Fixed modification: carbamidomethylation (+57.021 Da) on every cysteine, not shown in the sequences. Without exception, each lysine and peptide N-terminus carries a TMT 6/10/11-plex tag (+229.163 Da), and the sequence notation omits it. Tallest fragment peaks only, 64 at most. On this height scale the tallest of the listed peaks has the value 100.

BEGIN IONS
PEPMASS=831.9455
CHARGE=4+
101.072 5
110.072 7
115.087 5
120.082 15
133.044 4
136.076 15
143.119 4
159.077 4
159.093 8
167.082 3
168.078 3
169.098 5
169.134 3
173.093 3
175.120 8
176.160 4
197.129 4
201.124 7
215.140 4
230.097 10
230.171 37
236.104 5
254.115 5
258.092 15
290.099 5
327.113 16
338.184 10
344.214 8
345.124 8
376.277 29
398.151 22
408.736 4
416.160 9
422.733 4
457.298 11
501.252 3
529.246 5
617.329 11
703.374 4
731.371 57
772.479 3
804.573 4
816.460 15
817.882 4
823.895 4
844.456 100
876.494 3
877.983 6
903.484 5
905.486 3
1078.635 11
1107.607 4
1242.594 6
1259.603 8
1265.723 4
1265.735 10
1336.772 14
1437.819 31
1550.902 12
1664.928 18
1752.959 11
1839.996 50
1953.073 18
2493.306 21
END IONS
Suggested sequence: NLCNIPCSALLSSDITASVN(+0.98)CAKK
Confidence in the match: uncertain, 50%
Ion assignments: 376.277 y1, 804.573 y3, 1265.723 y7, 1336.772 y8, 1437.819 y9, 1550.902 y10, 1752.959 y12, 1839.996 y13, 1953.073 y14, 903.484 y21+++, 344.214 b1, 457.298 b2, 617.329 b3, 731.371 b4, 844.456 b5, 1259.603 b9, 1242.594 b9-NH3, 703.374 a4, 816.460 a5, 159.077 int SA, 173.093 int TA, 197.129 int IT-H2O, 201.124 int LS, 215.140 int IT, 230.097 int PC-CO, 258.092 int PC, 290.099 int SSD, 327.113 int PCS-H2O, 345.124 int PCS, 416.160 int PCSA, 501.252 int LCNI, 529.246 int PCSAL, 133.044 imm C(cam), 230.171 whole tag

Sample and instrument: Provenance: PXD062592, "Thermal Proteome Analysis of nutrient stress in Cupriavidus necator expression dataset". The sample was prepared from Cupriavidus necator H16. Sample conditions: strain: H16; material: cells. Protease used: trypsin. Acquisition was done on Q Exactive. Processing: isotope clusters collapsed and converted to charge 1; other peaks left as measured.